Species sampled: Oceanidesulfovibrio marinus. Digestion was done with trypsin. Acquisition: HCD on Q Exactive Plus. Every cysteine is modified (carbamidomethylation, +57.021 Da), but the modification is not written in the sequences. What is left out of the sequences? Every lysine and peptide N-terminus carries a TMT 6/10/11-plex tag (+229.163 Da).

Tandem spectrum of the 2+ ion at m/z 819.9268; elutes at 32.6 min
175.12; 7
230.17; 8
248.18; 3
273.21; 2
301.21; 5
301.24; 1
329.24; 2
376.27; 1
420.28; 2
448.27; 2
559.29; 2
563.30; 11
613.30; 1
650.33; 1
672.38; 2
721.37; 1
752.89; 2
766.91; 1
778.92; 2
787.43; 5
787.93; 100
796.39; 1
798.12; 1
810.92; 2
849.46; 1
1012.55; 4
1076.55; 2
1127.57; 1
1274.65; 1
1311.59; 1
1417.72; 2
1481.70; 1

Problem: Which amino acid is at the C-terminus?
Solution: That is arginine (R).

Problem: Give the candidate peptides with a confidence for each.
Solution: AFDSAM(ox)VLGAGGAAR [secure, 99%]

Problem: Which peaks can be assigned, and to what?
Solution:
mz,ion
175.12,y1
559.29,y7
672.38,y8
1076.55,y12
301.21,b1
448.27,b2
563.30,b3
650.33,b4
721.37,b5
1012.55,y12-CH4SO
1127.57,y13-CH4SO
1274.65,y14-CH4SO
273.21,a1
420.28,a2
787.93,parent-CH4SO^2+
810.92,parent-H2O^2+
230.17,cleaved tag